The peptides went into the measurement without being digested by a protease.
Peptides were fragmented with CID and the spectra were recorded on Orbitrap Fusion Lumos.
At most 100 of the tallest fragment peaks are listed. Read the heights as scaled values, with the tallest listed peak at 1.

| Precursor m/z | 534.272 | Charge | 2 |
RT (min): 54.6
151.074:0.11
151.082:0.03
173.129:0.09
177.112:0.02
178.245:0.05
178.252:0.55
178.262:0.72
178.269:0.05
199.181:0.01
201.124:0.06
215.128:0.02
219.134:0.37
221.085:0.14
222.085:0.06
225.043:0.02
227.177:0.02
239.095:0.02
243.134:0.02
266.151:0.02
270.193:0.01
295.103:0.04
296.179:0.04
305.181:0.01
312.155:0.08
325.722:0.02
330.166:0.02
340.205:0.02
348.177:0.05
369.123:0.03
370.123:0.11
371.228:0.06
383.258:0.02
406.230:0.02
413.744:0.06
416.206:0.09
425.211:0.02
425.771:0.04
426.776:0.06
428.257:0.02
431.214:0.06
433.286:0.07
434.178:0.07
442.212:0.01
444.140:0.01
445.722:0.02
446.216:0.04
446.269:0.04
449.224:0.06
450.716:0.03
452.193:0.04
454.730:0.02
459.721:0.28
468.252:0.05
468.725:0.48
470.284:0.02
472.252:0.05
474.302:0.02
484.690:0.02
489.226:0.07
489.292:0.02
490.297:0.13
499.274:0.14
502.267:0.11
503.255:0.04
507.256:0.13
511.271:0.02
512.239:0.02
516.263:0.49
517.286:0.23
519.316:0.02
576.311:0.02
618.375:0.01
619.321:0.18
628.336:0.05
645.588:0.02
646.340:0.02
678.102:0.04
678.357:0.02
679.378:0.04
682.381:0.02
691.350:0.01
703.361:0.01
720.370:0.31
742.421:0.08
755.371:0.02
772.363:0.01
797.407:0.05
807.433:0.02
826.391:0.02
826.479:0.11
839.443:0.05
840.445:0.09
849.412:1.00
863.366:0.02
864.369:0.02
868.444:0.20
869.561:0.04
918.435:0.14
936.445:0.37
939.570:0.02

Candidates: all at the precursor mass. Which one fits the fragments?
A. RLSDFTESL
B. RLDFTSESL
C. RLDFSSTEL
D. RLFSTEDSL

The answer is A, RLSDFTESL. Compare the matched b and y ions: 11 for A, 8 for B, 5 for C and 6 for D.

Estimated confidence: very high
Peak assignments: y2 (219.13), y3 (348.18), y4 (449.22), b2 (270.19), b4 (472.25), b5 (619.32), b6 (720.37), b7 (849.41), b7²⁺ (425.21), b8 (936.45), b8²⁺ (468.73), y2-H2O (201.12), y3-H2O (330.17), y4-H2O (431.21), b7-H2O²⁺ (416.21), b8-H2O (918.44), b8-H2O²⁺ (459.72)